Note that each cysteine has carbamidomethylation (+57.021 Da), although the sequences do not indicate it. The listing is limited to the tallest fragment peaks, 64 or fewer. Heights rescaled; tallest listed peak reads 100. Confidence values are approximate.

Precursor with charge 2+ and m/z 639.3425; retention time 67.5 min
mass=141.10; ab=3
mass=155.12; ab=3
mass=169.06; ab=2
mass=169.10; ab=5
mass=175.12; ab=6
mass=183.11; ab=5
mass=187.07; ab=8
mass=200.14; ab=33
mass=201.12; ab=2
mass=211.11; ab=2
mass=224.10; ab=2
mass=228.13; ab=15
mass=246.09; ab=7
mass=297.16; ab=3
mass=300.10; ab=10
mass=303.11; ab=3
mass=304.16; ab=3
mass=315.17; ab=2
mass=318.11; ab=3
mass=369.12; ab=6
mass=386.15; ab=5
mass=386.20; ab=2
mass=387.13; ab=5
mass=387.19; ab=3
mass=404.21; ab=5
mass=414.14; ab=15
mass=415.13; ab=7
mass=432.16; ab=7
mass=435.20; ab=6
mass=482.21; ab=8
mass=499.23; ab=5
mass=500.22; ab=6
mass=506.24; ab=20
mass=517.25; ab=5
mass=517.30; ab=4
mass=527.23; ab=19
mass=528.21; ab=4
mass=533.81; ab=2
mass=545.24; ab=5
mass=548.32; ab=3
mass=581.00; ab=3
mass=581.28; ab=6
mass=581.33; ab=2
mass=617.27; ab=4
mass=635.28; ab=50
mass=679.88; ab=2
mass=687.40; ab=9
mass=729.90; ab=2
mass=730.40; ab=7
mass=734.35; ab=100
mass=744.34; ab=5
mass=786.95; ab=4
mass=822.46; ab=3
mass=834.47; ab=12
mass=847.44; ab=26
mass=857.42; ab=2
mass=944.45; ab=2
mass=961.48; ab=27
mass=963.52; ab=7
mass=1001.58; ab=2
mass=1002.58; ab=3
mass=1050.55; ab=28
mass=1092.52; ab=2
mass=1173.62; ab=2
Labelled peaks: a2 = 200.14 | b2-NH3 = 211.11 | b2 = 228.13 | b3-H2O = 297.16 | b3 = 315.17 | y3-H2O = 386.20 | y3-NH3 = 387.19 | y3 = 404.21 | y4 = 517.30 | y6 = 687.40 | y7 = 834.47 | y8 = 963.52 | y9 = 1050.55
Peptide candidates:
1. NLSEFGLIQEK - 0.99
Mods: none
Calculated mass: 1276.6663 Da
Bond coverage: 6 of 10
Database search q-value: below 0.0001
Stretches of unproven order: N1-L2, G6-L7, Q9-K11
Likely interfering peptide: EGMNIVEAMER, charge 2, m/z 639.80; its peaks: y1 = 175.12 | b2 = 187.07 | y2 = 304.16 | b3 = 318.11 | b4 = 432.16 | y3 = 435.20 | y4 = 506.24 | b5 = 545.24 | y5 = 635.28 | y6 = 734.35 | y7 = 847.44 | y8 = 961.48 | y9 = 1092.52

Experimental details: The sample analysed here came from Cricetulus griseus. Recorded for this sample: strain: CHO-K1GS (non-antibody producing); material: cell pellet; medium: CD FortiCHO with 4 mM L-glutamine; treatment: cycloheximide before harvest; dose: 100 µg/ml for 5 min; time: 96 h (exponential phase). Proteins were proteolysed with trypsin. Acquired on Orbitrap Eclipse with HCD.